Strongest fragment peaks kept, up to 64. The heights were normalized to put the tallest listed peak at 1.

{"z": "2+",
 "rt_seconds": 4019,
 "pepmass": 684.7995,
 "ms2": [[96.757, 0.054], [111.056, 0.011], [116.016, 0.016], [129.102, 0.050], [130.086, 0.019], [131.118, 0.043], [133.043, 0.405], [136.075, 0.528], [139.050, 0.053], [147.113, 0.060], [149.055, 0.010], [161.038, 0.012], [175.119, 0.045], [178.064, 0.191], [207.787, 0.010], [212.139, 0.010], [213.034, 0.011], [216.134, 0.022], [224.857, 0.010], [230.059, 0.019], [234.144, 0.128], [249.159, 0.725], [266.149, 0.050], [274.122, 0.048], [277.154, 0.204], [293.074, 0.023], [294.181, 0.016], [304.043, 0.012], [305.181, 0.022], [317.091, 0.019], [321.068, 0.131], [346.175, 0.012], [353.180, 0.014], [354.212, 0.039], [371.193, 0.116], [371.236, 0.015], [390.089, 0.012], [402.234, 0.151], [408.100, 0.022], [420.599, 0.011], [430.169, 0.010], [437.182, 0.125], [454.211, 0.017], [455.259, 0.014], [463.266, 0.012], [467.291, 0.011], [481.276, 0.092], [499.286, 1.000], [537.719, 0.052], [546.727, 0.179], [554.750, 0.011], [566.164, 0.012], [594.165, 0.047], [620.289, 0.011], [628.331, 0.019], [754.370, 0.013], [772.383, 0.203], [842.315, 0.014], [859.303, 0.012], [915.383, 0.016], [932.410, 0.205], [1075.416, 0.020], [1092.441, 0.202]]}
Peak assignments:
147.113  y1 +K
234.144  y2 +S
305.181  y3 +A
402.234  y4 +P
499.286  y5 +P
628.331  y6 +E
772.383  y8 +SG
932.410  y9 +C(cam)
1092.441  y10 +C(cam)
546.727  y10 2+
277.154  b2 +YL
437.182  b3 +C(cam)
129.102  y1-H2O
130.086  y1-NH3
216.134  y2-H2O
481.276  y5-H2O
754.370  y8-H2O
915.383  y9-NH3
1075.416  y10-NH3
537.719  y10-H2O 2+
249.159  a2
266.149  PPA internal
274.122  LC(cam) internal
293.074  C(cam)C(cam)-CO internal
321.068  C(cam)C(cam) internal
353.180  PPAS internal
390.089  C(cam)C(cam)S-H2O internal
408.100  C(cam)C(cam)S internal
133.043  imm(C(cam))
136.075  imm(Y)
Likeliest peptide: YLC(cam)C(cam)SGEPPASK
P(correct): 99%
Could also be: none close
Monoisotopic mass: 1367.5850 Da; Error: -0.4 ppm; Explained intensity: 84%; Bonds covered: 9 of 11; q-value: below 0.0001; From protein: Doublecortin domain-containing protein (TRIADDRAFT_54943, B3RTF1); Position in protein: 158-169

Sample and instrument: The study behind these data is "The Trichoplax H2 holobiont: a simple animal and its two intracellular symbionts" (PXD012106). In terms of species, the sample is from Trichoplax sp. H2. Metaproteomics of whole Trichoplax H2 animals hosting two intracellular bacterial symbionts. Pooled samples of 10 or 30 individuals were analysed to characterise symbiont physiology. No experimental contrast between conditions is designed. Sample details: material: whole animals. Cleavage enzyme: trypsin. MS/MS on Q Exactive, fragmentation by HCD.